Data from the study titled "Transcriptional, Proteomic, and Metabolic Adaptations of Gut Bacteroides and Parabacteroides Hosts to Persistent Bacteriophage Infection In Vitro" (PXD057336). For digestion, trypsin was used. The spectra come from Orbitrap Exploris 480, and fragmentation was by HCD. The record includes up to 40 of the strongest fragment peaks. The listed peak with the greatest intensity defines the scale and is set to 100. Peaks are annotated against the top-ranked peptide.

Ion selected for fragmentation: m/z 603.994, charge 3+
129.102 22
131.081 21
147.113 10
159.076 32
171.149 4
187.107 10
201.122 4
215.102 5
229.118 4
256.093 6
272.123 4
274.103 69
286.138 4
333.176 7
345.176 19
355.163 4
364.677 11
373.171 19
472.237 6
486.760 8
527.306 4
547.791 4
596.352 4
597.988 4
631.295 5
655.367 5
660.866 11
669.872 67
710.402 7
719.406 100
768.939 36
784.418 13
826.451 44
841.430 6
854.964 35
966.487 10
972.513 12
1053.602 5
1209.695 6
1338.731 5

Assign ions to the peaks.
147.113: y1
333.176: y3
784.418: y7
1053.602: y9
527.306: y9++
1209.695: y11
1338.731: y12
669.872: y12++
719.406: y13++
768.939: y14++
826.451: y15++
854.964: y16++
159.076: b2
274.103: b3
373.171: b4
472.237: b5
129.102: y1-H2O
660.866: y12-H2O++
710.402: y13-H2O++
256.093: b3-H2O
355.163: b4-H2O
131.081: a2
345.176: a4
597.988: precursor-H2O+++
187.107: internal DV-CO
201.122: internal VE-CO
215.102: internal DV
229.118: internal VE
272.123: internal GDV
286.138: internal VEG

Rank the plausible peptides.
TGDVVEGVIRPPKEGEK
ID confidence: confident

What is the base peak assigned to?
The peak at m/z 719.406 is y13++: the last 13 residues (VEGVIRPPKEGEK), charge 2+.

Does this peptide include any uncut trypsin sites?
Cleavage was missed after K13, for a total of 1.

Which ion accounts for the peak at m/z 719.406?
The ion at m/z 719.406 is y13++, corresponding to the last 13 residues (VEGVIRPPKEGEK), charge 2+.

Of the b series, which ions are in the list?
b2, b3, b4 and b5.